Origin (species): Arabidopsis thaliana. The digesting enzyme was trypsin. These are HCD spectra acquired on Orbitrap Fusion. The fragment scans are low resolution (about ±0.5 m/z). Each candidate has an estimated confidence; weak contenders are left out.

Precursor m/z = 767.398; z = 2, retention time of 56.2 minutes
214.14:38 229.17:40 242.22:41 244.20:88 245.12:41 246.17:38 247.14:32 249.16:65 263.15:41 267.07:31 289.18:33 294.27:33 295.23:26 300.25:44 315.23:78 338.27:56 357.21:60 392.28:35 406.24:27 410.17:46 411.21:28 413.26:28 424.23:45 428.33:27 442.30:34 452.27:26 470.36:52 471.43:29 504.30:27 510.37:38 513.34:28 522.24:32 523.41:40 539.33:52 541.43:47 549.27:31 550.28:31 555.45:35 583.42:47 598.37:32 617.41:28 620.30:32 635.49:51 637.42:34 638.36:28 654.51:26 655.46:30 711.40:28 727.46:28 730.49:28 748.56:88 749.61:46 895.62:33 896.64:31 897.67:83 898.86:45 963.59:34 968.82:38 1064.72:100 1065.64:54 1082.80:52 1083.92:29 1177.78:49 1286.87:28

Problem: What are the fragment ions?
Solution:
- 315.23: y(3)
- 428.33: y(4)
- 541.43: y(5)
- 598.37: y(6)
- 727.46: y(7)
- 897.67: y(9)
- 968.82: y(10)
- 1082.80: y(11)
- 289.18: b(4)
- 452.27: b(5)
- 637.42: b(7)
- 523.41: y(5)-H2O
- 214.14: b(3)-H2O
- 549.27: b(6)-NH3
- 620.30: b(7)-NH3
- 898.86: y(9) isotope
- 1083.92: y(11) isotope

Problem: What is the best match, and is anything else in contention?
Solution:
1) SSGGYNAGLEGLLKPA (confidence 99%)

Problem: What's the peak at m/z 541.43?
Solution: Assignment for m/z 541.43: y(5), i.e. the last 5 residues (LLKPA), charge 1+.

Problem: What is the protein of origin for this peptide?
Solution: TSA1-like protein (NAI2, Q9LSB4), residues 487 to 502; it is shared, with other genes numbering 2.